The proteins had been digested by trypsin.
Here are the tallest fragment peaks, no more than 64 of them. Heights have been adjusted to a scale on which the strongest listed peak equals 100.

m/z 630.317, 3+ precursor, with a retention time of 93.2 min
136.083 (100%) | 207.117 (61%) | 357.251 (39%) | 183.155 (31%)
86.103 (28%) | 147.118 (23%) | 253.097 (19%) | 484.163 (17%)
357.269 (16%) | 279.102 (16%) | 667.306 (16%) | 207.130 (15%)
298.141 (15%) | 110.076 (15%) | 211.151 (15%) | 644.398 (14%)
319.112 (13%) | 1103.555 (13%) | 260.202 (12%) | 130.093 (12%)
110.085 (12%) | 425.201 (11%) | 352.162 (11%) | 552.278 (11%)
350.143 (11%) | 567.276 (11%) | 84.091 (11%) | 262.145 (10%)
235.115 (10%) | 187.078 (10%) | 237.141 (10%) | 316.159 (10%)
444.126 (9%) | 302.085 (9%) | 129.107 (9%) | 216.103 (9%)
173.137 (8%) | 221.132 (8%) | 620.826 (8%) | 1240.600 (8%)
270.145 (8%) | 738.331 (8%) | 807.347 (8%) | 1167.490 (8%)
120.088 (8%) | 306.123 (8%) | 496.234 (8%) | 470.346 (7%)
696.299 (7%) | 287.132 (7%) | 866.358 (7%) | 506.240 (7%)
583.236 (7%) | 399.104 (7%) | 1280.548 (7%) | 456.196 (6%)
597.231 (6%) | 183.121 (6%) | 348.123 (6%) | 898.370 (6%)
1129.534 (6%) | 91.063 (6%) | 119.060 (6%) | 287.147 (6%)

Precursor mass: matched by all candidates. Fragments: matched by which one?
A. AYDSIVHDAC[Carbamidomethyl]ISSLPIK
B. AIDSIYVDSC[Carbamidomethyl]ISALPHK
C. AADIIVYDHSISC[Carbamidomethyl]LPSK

Choose A, AYDSIVHDAC[Carbamidomethyl]ISSLPIK. Matched fragment ions of the b and y series: 11 for A, 1 for B and 1 for C.

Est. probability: 99%
Labelled peaks:
* 207.117 = a2
* 357.251 = y3
* 147.118 = y1
* 484.163 = int. HDAC[Carbamidomethyl]
* 644.398 = y6
* 1103.555 = y10
* 260.202 = y2
* 352.162 = int. VHD
* 552.278 = y10 2+
* 350.143 = b3
* 235.115 = b2
* 620.826 = y11 2+
* 1240.600 = y11
* 470.346 = y4